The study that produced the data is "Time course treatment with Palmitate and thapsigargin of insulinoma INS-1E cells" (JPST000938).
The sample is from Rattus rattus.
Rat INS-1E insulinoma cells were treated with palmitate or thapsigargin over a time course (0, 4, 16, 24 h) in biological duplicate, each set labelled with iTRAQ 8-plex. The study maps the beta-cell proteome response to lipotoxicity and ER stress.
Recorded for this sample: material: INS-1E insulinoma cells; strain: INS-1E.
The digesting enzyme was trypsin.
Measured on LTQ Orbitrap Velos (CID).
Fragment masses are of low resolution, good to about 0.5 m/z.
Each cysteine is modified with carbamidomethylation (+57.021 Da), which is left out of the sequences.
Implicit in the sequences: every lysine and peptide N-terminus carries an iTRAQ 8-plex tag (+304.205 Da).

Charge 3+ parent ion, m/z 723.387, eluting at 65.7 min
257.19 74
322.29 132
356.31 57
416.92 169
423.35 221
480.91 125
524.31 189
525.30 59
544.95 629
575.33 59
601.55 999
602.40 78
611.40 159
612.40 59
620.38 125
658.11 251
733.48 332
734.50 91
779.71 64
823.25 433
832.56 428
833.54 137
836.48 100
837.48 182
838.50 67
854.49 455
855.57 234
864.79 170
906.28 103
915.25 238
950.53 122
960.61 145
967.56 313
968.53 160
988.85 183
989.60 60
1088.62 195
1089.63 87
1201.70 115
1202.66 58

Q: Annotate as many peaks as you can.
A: 322.29 is y2 +FR, 423.35 is y3 +T, 524.31 is y4 +T, 611.40 is y5 +S, 854.49 is y7 +EN, 967.56 is y8 +I, 620.38 is b3 +GEE, 733.48 is b4 +I, 832.56 is b5 +V, 416.92 is b5^2, 960.61 is b6 +Q, 480.91 is b6^2, 1088.62 is b7 +Q, 544.95 is b7^2, 1201.70 is b8 +L, 601.55 is b8^2, 658.11 is b9^2 +I, 779.71 is b11^2 +EN, 823.25 is b12^2 +S, 836.48 is y7-H2O, 837.48 is y7-NH3, 950.53 is y8-NH3, 864.79 is b13-H2O^2, 915.25 is b14-H2O^2, 988.85 is b15-H2O^2, 525.30 is y4 13C, 612.40 is y5 13C, 734.50 is b4 13C, 833.54 is b5 13C, 838.50 is y7-NH3 13C, 855.57 is y7 13C, 968.53 is y8 13C, 1089.63 is b7 13C, 1202.66 is b8 13C

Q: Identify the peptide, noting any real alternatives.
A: GEEIVQQLIENSTTFR (99%)

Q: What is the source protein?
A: tRNA (adenine(58)-N(1))-methyltransferase non-catalytic subunit TRM6 (Trmt6, A6HQH3, Rattus norvegicus), residues 122 to 137.

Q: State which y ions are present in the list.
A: y2, y3, y4, y5, y7 and y8.

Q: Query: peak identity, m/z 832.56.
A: What appears at m/z 832.56 is b5, namely the first 5 residues (GEEIV), charge 1+.

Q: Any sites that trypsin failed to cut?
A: There are none.